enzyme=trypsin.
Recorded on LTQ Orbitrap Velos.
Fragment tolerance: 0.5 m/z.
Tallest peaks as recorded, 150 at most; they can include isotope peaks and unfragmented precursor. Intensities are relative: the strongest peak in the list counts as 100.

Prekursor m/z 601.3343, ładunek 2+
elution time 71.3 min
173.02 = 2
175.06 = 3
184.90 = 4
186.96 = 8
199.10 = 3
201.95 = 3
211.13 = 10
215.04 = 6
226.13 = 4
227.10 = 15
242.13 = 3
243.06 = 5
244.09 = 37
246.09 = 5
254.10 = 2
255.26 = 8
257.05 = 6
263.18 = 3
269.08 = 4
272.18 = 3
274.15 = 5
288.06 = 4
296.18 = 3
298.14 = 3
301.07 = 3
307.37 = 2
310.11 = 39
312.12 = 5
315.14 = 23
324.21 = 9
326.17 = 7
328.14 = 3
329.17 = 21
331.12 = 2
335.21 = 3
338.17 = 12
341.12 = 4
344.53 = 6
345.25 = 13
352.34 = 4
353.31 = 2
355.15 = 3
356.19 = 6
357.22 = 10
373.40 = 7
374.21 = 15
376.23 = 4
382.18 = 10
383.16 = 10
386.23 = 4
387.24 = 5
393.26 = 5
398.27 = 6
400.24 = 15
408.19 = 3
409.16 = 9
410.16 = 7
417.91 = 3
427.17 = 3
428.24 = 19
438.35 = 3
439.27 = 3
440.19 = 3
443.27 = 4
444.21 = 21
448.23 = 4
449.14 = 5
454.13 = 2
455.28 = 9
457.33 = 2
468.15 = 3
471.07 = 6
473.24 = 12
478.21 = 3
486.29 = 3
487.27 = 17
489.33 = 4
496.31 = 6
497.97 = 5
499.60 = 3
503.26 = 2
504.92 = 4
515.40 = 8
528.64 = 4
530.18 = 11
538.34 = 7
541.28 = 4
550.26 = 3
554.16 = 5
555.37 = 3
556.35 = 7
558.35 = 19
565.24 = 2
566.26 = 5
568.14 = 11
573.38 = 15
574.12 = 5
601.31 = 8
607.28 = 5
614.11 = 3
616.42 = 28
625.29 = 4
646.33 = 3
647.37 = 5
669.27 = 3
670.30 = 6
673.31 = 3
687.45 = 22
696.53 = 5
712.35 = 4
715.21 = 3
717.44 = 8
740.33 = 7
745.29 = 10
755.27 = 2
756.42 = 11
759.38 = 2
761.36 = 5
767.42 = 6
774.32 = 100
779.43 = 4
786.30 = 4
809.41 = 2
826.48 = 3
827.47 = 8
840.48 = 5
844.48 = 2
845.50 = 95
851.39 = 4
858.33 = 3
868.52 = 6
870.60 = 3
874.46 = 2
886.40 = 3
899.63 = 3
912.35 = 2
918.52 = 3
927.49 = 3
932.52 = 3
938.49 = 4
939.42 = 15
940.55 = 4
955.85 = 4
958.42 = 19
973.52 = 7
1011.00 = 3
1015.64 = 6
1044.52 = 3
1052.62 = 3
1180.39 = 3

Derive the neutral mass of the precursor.
Evaluating 2 × (m/z − 1.00728) gives 1200.654 Da.

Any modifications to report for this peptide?
No, none.

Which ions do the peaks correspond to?
y1 +R 175.06, y2 +A 246.09, y3 +V 345.25, y4 +V 444.21, y5 +A 515.40, y6 +T 616.42, y7 +T 717.44, y8 +G 774.32, y9 +A 845.50, y11 +GL 1015.64, b3 +GEG 244.09, b4 +L 357.22, b5 +A 428.24, b8 +GTT 687.45, y8-H2O 756.42, y9-H2O 827.47, b3-H2O 226.13, b3-NH3 227.10, b9-H2O 740.33, b11-H2O 938.49, a4 329.17, a5 400.24

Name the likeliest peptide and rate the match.
  GEGLAGTTAVVAR 0.99

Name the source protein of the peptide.
Hypothetical_protein_conserved (CGC20_25645, A0A3S7X2A6), residues 55 to 67 (not unique: other genes encoding it, 1).